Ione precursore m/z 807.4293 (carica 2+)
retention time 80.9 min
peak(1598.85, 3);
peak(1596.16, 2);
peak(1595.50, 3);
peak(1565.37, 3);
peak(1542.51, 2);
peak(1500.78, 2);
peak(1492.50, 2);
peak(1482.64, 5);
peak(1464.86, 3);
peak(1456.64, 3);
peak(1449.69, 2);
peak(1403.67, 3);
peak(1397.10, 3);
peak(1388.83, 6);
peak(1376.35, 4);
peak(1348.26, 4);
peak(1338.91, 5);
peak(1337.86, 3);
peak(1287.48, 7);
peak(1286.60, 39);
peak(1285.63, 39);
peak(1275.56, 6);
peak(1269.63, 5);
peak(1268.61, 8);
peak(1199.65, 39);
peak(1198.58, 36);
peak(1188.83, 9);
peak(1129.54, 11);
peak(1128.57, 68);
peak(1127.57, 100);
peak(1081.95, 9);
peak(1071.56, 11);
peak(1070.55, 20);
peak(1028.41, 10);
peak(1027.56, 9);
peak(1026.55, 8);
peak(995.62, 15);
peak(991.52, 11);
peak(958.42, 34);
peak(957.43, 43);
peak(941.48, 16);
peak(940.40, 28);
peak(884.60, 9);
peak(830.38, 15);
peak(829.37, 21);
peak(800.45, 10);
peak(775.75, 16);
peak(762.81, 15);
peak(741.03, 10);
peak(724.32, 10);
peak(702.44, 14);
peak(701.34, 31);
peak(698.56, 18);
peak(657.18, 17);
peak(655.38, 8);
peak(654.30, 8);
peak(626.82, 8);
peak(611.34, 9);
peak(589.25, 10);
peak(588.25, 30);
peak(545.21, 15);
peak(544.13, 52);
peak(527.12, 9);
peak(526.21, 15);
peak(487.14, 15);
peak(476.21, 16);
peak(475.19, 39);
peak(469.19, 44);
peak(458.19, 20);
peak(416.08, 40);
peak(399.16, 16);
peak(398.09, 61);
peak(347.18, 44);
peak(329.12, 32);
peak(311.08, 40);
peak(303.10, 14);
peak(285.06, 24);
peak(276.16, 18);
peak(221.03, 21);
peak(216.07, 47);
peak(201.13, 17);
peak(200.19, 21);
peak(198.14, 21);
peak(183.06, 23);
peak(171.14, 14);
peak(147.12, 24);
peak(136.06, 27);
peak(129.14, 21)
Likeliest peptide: [Acetyl]-ASQSAGIQQLLQAEK, 99%
PTMs: acetylation on the N-terminus; Monoisotopic mass: 1612.8420 Da; Share of listed intensity explained: 64%
Fragment matches: y1 147.12, y2 276.16, y3 347.18, y4 475.19, y5 588.25, y6 701.34, y7 829.37, y8 957.43, y9 1070.55, y10 1127.57, y11 1198.58, y12 1285.63, y14 1500.78, b3 329.12, b4 416.08, b5 487.14, b6 544.13, b7 657.18, b10 1026.55, y4-NH3 458.19, y8-NH3 940.40, y12-NH3 1268.61, y14-H2O 1482.64, b2-H2O 183.06, b3-H2O 311.08, b4-H2O 398.09, b5-H2O 469.19, b6-H2O 526.21, b14-H2O 1449.69, y4 isotope 476.21, b6 isotope 545.21, y5 isotope 589.25, y6 isotope 702.44, y8-NH3 isotope 941.48, y9 isotope 1071.56, y10 isotope 1128.57, y12-NH3 isotope 1269.63, y12 isotope 1286.60

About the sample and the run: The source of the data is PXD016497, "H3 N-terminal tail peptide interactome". The sample material stems from Xenopus laevis. Sample conditions: material: egg extract; extract: biotinylated H3.3 N-terminal tail peptide pull-down, streptavidin beads. The peptides result from digestion with trypsin. Fragmentation: HCD; instrument: Orbitrap Fusion. Fragment m/z values are accurate only to about 0.5.